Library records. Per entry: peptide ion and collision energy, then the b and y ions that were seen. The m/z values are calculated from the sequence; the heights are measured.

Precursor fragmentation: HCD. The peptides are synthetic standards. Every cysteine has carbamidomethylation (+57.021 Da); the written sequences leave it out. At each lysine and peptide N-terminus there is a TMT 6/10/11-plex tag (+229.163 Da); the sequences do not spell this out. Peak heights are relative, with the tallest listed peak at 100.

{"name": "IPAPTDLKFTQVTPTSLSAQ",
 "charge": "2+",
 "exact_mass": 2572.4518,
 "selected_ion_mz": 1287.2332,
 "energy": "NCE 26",
 "mz_array": [343.254,511.344,703.362,804.410,824.472,835.998,885.532,936.056,1032.065,1035.106,1078.622,1116.110,1132.584,1135.164,1178.680,1214.199,1294.813,1441.882,1542.930,1749.995,1770.057,1871.104],
 "intensity_array": [100.0,15.0,78.0,31.0,29.0,5.0,18.0,47.0,3.0,11.0,13.0,34.0,5.0,22.0,20.0,32.0,5.0,4.0,3.0,4.0,7.0,8.0],
 "ann": ["b1","b3","y7","y8","b6","b11^2","b12^2","b13^2","y17^2","b15^2","b16^2","y19^2","y11","b17^2","b18^2","b19^2","b8","b9","b10","y14","b12","b13"]}

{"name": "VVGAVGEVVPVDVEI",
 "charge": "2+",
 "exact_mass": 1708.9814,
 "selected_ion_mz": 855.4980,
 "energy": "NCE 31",
 "mz_array": [261.145,329.239,360.213,428.307,475.240,485.328,556.366,655.434,671.361,712.456,770.429,841.498,940.567,1039.635,1235.756,1350.783,1449.851],
 "intensity_array": [4.0,4.0,1.0,6.0,2.0,2.0,9.0,17.0,36.0,5.0,5.0,36.0,52.0,100.0,3.0,3.0,1.0],
 "ann": ["y2","b1","y3","b2","y4","b3","b4","b5","y6","b6","y7","b7","b8","b9","b11","b12","b13"]}

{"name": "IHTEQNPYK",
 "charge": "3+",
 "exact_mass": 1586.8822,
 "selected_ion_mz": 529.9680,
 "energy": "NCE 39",
 "mz_array": [240.660,291.184,318.700,343.254,355.705,376.276,419.735,476.756,480.313,539.339,581.361,636.392,710.403,750.435,838.462,952.505],
 "intensity_array": [19.0,20.0,31.0,29.0,23.0,70.0,26.0,10.0,45.0,55.0,12.0,100.0,27.0,12.0,10.0,9.0],
 "ann": ["b2^2","b3^2","y3^2","b1","b4^2","y1","b5^2","b6^2","b2","y2","b3","y3","b4","y4","b5","b6"]}

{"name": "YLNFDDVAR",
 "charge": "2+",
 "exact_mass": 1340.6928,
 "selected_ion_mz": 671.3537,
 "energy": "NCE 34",
 "mz_array": [175.119,246.156,361.677,393.234,418.698,475.241,506.318,575.278,620.361,722.347,767.429,836.390,882.456,949.474,1096.551,1167.588],
 "intensity_array": [85.0,10.0,3.0,8.0,10.0,10.0,7.0,100.0,6.0,17.0,83.0,67.0,7.0,40.0,18.0,17.0],
 "ann": ["y1","y2","y6^2","b1","y7^2","y8^2","b2","y5","b3","y6","b4","y7","b5","y8","b7","b8"]}